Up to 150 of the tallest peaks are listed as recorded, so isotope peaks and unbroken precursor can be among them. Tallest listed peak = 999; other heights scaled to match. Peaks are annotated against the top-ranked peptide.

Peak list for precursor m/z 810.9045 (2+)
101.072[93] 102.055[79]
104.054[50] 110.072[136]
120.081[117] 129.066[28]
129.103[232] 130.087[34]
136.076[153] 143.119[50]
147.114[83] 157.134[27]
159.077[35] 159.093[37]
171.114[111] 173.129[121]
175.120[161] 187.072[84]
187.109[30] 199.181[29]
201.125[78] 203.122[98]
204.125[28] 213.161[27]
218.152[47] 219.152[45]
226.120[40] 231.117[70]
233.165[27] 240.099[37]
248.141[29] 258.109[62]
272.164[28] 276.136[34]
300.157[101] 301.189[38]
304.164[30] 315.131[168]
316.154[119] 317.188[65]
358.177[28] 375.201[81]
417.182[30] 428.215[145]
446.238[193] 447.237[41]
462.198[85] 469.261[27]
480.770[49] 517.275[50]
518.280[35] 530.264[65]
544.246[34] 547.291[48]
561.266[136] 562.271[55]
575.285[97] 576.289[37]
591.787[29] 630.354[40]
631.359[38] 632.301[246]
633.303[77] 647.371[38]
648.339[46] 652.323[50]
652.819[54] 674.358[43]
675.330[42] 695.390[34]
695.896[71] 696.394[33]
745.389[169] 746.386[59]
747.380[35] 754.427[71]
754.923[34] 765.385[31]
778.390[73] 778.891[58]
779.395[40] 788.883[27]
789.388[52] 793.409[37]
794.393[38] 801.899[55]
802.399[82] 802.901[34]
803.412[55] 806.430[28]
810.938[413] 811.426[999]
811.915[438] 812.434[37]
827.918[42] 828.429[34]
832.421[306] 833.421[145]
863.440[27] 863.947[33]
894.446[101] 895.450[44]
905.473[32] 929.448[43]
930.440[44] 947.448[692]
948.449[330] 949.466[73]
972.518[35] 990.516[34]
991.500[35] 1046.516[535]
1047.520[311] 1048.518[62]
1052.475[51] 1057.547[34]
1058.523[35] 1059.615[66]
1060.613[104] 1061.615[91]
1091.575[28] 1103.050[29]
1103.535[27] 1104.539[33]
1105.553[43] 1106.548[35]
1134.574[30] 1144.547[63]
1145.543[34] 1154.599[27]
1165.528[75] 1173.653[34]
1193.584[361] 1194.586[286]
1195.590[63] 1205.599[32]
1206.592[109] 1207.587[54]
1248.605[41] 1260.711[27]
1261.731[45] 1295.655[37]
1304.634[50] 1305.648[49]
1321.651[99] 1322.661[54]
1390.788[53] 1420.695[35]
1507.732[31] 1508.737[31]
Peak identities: 175.120: y(1) | 304.164: y(2) | 375.201: y(3) | 446.238: y(4) | 561.266: y(5) | 632.301: y(6) | 745.389: y(7) | 832.421: y(8) | 947.448: y(9) | 1046.516: y(10) | 1193.584: y(11) | 1321.651: y(12) | 171.114: b(2) | 300.157: b(3) | 428.215: b(4) | 575.285: b(5) | 674.358: b(6) | 789.388: b(7) | 358.177: y(3)-NH3 | 652.323: y(12)-H2O 2+ | 652.819: y(12)-NH3 2+ | 143.119: a(2) | 272.164: a(3) | 547.291: a(5) | 801.899: p-H2O 2+ | 159.077: int. GE-CO | 187.072: int. GE | 240.099: int. EQ-H2O | 248.141: int. QF-CO | 258.109: int. EQ | 276.136: int. QF | 315.131: int. GEQ | 462.198: int. GEQF | 101.072: Imm-Q | 102.055: Imm-E | 120.081: Imm-F | 562.271: y(5) M+1 | 576.289: b(5) M+1 | 633.303: y(6) M+1 | 746.386: y(7) M+1 | 802.399: p-H2O 2+ M+1 | 802.901: p-H2O 2+ M+2 | 833.421: y(8) M+1 | 948.449: y(9) M+1 | 1047.520: y(10) M+1 | 1048.518: y(10) M+2 | 1194.586: y(11) M+1 | 1195.590: y(11) M+2 | 1322.661: y(12) M+1
Assignment: IGEQFVDSLADAAER [very strong]
Chemical formula: C69H109N19O26; Calculated mass: 1619.7791 Da; Precursor mass error: +9.5 ppm; Intensity explained: 48%; Bonds covered: 13 of 14; Observed mass: 1619.794 Da; Residues whose order the peaks leave open: I1-G2
Probably co-isolated: SLDVTDDMLIEVNR/2 at m/z 810.41, with 201.125: b(2) | 316.154: b(3) | 517.275: y(4) | 1103.535: b(10) | 1104.539: y(9)

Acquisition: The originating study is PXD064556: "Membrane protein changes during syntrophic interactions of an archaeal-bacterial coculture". The study covers Nitratidesulfovibrio vulgaris str. Hildenborough and Methanococcus maripaludis S2. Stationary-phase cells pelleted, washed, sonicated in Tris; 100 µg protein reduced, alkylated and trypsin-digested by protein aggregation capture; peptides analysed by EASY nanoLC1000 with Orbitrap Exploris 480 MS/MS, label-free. Sample conditions: material: whole cells; medium: CCMA medium, anaerobic, 37 °C; time: stationary phase. The digest was prepared with trypsin. Fragmentation was carried out by HCD, with Orbitrap Exploris 480 as the instrument.